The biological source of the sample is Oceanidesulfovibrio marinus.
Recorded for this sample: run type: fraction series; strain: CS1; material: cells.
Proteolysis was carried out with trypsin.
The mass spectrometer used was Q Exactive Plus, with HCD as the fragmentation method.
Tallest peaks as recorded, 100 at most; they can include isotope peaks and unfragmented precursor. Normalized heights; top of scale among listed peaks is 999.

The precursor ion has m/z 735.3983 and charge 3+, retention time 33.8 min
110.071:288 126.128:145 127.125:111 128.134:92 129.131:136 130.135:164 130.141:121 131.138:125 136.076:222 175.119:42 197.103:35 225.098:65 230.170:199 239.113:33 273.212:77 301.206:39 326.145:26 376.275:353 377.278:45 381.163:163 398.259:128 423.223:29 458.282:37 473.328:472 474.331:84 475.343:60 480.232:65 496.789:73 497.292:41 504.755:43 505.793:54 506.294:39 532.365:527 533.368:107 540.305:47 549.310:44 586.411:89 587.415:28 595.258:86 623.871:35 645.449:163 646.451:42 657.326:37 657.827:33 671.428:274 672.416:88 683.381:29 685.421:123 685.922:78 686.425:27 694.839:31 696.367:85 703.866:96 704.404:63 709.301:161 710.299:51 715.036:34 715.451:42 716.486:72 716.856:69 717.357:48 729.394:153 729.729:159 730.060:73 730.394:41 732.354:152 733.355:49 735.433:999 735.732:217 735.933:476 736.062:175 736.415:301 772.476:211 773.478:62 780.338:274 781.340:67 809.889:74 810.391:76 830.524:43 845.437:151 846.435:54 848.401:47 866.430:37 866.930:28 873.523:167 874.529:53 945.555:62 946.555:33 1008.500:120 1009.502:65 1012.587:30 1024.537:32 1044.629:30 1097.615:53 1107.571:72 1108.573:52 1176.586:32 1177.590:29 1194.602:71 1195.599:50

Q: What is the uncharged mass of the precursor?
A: It comes to 2203.173 Da, via (m/z − 1.00728) × 3.

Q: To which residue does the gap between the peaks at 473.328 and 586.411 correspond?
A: The spacing comes out at 113.083. That corresponds to leucine or isoleucine (L/I), residue mass 113.084.

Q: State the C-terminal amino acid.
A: K (lysine).

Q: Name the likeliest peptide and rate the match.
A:
  (tmt)-AMANDLYVSHTGELPK(tmt) (0.99)

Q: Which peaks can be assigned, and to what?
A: 110.071 imm. H, 126.128 tag reporter, 127.125 tag reporter, 128.134 tag reporter, 129.131 tag reporter, 130.135 tag reporter, 130.141 tag reporter, 131.138 tag reporter, 136.076 imm. Y, 197.103 internal SH-CO, 225.098 internal SH, 230.170 whole tag, 239.113 internal HT, 273.212 a1, 301.206 b1, 326.145 internal SHT, 376.275 y1, 377.278 y1 isotope, 473.328 y2, 474.331 y2 isotope, 496.789 y7-H2O++, 497.292 y7-H2O++ isotope, 505.793 y7++, 506.294 y7++ isotope, 540.305 y8-H2O++, 549.310 y8++, 586.411 y3, 587.415 y3 isotope, 657.326 b10-H2O++, 657.827 b10-H2O++ isotope, 715.451 y4, 716.856 b11++, 717.357 b11++ isotope, 729.394 p-H2O+++, 729.729 p-H2O+++ isotope, 730.060 p-H2O+++ 2nd isotope, 730.394 p-H2O+++ 3rd isotope, 732.354 b5, 733.355 b5 isotope, 772.476 y5, 773.478 y5 isotope, 809.889 b13++, 810.391 b13++ isotope, 845.437 b6, 846.435 b6 isotope, 866.430 b14++, 866.930 b14++ isotope, 873.523 y6, 874.529 y6 isotope, 1008.500 b7, 1009.502 b7 isotope, 1097.615 y8, 1107.571 b8, 1108.573 b8 isotope, 1176.586 b9-H2O, 1177.590 b9-H2O isotope, 1194.602 b9, 1195.599 b9 isotope

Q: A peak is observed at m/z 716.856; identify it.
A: m/z 716.856 is identified as b11++, representing the first 11 residues (AMANDLYVSHT), charge 2+.

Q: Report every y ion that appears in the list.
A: y1, y2, y3, y4, y5, y6, y7 and y8.